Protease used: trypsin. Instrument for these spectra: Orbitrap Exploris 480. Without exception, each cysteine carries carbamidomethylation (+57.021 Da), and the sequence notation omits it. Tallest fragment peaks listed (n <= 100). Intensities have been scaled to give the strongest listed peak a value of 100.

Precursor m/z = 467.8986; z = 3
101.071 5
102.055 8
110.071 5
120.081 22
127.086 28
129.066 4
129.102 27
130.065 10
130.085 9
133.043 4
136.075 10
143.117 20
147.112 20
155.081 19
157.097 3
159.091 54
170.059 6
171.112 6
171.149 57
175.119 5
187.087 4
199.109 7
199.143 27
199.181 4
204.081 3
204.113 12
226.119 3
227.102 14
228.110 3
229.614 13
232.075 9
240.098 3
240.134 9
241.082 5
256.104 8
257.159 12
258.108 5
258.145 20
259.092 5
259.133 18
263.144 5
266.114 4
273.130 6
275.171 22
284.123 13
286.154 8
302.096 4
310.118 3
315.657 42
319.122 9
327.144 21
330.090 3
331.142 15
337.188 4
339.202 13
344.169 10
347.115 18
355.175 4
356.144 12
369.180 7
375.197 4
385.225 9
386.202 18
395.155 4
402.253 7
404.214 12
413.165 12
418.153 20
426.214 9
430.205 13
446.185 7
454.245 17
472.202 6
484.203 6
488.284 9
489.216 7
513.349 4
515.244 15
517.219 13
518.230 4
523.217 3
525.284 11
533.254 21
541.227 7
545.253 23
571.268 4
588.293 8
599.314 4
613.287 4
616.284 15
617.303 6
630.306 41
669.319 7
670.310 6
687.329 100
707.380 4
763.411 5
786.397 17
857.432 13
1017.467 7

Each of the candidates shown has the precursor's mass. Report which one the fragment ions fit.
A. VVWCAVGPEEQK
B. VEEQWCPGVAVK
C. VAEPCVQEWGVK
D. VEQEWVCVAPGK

Selected: A, VVWCAVGPEEQK.

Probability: 0.99
Ions assigned:
immonium Q: 101.071
immonium E: 102.055
int GP-CO: 127.086
y1-H2O: 129.102
y1-NH3: 130.085
immonium C(cam): 133.043
int AV-CO: 143.117
y1: 147.112
int GP: 155.081
int VG: 157.097
immonium W: 159.091
int AV: 171.112
a2: 171.149
int PE-CO: 199.109
b2: 199.143
int CA-CO: 204.081
int PE: 227.102
int CA: 232.075
int EQ-H2O: 240.098
int EE-H2O: 241.082
y2-H2O: 257.159
int EQ: 258.108
y2-NH3: 258.145
int EE: 259.092
int GPE-H2O: 266.114
y2: 275.171
int GPE: 284.123
int VW: 286.154
y5²⁺: 315.657
int WC-CO: 319.122
int CAV: 331.142
y6²⁺: 344.169
int WC: 347.115
int PEE: 356.144
b3: 385.225
y3-H2O: 386.202
y3: 404.214
int GPEE: 413.165
int WCA: 418.153
int VWC: 446.185
int PEEQ: 484.203
y4-H2O: 515.244
int VWCA: 517.219
y4: 533.254
b4: 545.253
a5: 588.293
y5-NH3: 613.287
b5: 616.284
y5: 630.306
y6-H2O: 669.319
y6: 687.329
y7: 786.397
y8: 857.432
y9: 1017.467